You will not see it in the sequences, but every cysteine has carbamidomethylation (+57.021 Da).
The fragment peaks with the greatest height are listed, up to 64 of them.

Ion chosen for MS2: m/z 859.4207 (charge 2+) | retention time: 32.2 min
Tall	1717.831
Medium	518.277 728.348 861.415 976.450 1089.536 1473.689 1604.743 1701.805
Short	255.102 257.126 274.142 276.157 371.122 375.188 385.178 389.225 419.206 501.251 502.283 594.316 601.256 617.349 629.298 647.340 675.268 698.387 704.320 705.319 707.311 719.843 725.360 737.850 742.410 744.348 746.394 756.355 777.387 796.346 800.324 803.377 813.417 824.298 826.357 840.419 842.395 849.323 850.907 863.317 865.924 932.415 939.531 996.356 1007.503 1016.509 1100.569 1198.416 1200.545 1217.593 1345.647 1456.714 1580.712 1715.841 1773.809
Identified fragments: 276.157 is y2, 518.277 is y4, 617.349 is y5, 746.394 is y6, 861.415 is y7, 976.450 is y8, 1089.536 is y9, 1217.593 is y10, 1345.647 is y11, 1473.689 is y12, 1604.743 is y13, 501.251 is b4, 629.298 is b5, 1200.545 is b10, 728.348 is y12-H2O++, 725.360 is b6-NH3, 850.907 is precursor-NH3++, 1717.831 is precursor
Ranking:
1. LMQQQLDDEVEIEK, probability 99%
Cleavages seen: 11 of 13; Source protein: ATP-dependent Clp protease ATP-binding subunit ClpX (clpX, A0A1J7BT48); Position in protein: 94-107; Species: Flavobacterium johnsoniae; Precursor neutral mass: 1716.827 Da; Order not fixed by the main ion series: E11-I12, E13-K14

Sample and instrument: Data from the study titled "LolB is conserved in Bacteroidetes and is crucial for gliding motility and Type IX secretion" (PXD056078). This sample is of Flavobacterium johnsoniae origin. The peptides come from proteins digested with trypsin. Acquisition was done on timsTOF Pro.